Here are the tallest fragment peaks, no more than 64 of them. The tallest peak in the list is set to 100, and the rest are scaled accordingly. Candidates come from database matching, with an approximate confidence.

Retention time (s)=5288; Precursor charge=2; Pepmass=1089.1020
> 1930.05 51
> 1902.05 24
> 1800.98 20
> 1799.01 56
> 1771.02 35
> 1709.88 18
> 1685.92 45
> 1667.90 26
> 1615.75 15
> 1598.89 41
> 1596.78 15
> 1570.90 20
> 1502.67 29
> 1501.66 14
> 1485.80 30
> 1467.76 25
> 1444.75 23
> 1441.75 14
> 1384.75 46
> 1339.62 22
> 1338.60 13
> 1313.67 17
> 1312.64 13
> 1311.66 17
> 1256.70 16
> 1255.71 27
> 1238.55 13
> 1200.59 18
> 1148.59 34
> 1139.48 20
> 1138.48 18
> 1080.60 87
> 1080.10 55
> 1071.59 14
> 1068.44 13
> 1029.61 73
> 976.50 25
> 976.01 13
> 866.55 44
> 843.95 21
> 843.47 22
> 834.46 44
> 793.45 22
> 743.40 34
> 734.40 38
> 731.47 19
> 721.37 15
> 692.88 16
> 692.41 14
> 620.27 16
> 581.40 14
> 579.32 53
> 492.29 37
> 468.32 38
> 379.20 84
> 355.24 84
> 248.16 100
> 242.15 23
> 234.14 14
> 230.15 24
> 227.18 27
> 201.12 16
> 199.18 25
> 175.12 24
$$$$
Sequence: LLQIIERYPEETLSLMTK (99%)
Molecular formula: C98H165N23O30S
Theoretical neutral mass: 2176.1813 Da
Mass error: +3.7 ppm
Cleavages seen: 14 of 17
Residues the ladder does not order: P9-E10, T17-K18
Peak assignments: a(2) 199.18; internal LS 201.12; b(2) 227.18; y(2)-H2O 230.15; internal LQ 242.15; y(2) 248.16; b(3) 355.24; y(3) 379.20; b(4) 468.32; y(4) 492.29; y(5) 579.32; b(5) 581.40; y(6) 692.41; b(11)++ 692.88; b(12)-H2O++ 734.40; b(12)++ 743.40; y(7) 793.45; b(14)-H2O++ 834.46; b(14)++ 843.47; b(7) 866.55; y(16)++ 976.01; b(8) 1029.61; prec-H2O++ 1080.10; prec-NH3++ 1080.60; y(10) 1148.59; b(10) 1255.71; y(11) 1311.66; b(11) 1384.75; y(12) 1467.76; b(12) 1485.80; a(13) 1570.90; y(13) 1596.78; b(13) 1598.89; b(14)-H2O 1667.90; b(14) 1685.92; y(14) 1709.88; b(15) 1799.01; a(16) 1902.05; b(16) 1930.05

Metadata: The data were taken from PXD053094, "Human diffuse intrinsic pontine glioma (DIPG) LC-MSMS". This one is from Homo sapiens. Recorded for this sample: material: anti-Flag immunoprecipitate from whole-cell lysate; extract: Flag affinity pull-down, SDS-PAGE gel bands. The digesting enzyme was trypsin. For these measurements the instrument was Q Exactive HF and fragmentation was done by HCD.